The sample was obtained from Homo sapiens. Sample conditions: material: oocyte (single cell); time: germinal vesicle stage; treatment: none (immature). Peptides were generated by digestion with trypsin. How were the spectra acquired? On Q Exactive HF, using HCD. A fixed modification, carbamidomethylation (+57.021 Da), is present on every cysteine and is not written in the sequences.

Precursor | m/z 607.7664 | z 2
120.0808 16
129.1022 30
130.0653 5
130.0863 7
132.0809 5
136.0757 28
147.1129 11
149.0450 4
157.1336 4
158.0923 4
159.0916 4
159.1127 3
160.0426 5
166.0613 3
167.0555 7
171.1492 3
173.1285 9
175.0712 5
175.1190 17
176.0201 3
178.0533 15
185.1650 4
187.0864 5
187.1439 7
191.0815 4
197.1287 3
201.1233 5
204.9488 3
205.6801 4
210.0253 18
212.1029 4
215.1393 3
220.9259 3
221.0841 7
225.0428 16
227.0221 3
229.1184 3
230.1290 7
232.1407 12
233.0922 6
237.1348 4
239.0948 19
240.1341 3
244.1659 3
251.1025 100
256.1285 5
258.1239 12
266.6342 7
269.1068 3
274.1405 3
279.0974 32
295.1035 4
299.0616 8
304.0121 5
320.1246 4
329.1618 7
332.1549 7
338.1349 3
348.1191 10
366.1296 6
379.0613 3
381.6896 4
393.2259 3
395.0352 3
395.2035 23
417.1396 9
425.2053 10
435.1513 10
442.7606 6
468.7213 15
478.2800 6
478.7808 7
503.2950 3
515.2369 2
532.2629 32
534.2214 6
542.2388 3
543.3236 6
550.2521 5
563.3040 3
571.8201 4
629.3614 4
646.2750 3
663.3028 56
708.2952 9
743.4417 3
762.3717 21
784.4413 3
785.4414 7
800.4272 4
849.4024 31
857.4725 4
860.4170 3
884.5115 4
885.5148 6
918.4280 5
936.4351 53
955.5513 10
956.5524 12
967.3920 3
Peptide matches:
  DYSSVMHYGR (firm)
Precursor mass error: -0.3 ppm; Matched intensity: 54%; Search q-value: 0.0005; Protein: Astacin-like metalloendopeptidase (ASTL, Q6HA08); Position in protein: 231-240; Measured neutral mass: 1213.518 Da; Specificity: one end was not made by the enzyme; Order taken from the database: none
What each peak is: immonium Y = 136.0757, y1-17 = 158.0923, int SS = 175.0712, y1 = 175.1190, y2 = 232.1407, a2 = 251.1025, int SSV-18 = 256.1285, int MH = 269.1068, int SSV = 274.1405, b2 = 279.0974, y5^2+ = 332.1549, a3 = 338.1349, b3-18 = 348.1191, b3 = 366.1296, y6^2+ = 381.6896, y3 = 395.2035, y7^2+ = 425.2053, b4-18 = 435.1513, y8^2+ = 468.7213, y4-17 = 515.2369, y4 = 532.2629, b5-18 = 534.2214, y9^2+ = 550.2521, y5-17 = 646.2750, y5 = 663.3028, y6 = 762.3717, y7 = 849.4024, y8-18 = 918.4280, y8 = 936.4351